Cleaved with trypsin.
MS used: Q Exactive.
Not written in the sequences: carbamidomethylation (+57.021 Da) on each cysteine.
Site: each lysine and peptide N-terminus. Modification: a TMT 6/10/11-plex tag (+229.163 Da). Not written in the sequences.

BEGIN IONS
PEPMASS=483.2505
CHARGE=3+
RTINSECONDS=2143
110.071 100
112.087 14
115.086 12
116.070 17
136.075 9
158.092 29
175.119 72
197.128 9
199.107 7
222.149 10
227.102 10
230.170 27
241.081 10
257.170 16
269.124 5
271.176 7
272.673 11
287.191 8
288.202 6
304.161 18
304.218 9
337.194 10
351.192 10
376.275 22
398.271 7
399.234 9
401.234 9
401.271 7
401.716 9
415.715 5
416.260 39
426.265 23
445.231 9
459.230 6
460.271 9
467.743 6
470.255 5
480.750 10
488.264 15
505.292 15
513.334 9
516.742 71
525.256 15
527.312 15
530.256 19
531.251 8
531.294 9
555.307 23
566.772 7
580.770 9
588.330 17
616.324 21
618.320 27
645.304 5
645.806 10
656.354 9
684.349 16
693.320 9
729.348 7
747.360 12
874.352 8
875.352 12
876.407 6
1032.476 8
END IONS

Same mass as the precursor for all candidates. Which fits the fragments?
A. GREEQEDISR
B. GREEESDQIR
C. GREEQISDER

B, GREEESDQIR. Looking at matched b and y ions, we get 6 for A, 14 for B and 7 for C.

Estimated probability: 99%
Fragment ions: 112.087 [Imm-R-NH3], 158.092 [y1-NH3], 175.119 [y1], 222.149 [b2^2+], 230.170 [intact tag], 271.176 [y2-NH3], 287.191 [b1], 288.202 [y2], 351.192 [b4^2+], 399.234 [y3-NH3], 415.715 [b5^2+], 416.260 [y3], 426.265 [b2-NH3], 459.230 [b6^2+], 516.742 [b7^2+], 555.307 [b3-NH3], 580.770 [b8^2+], 618.320 [y5], 684.349 [b4-NH3], 729.348 [y6-H2O], 747.360 [y6], 876.407 [y7], 1032.476 [b7]
Probably co-isolated: GGGSQHYPEER, charge 3, m/z 482.57; its peaks: 304.161 [y2], 401.234 [b3], 488.264 [b4], 530.256 [y4], 616.324 [b5], 693.320 [y5]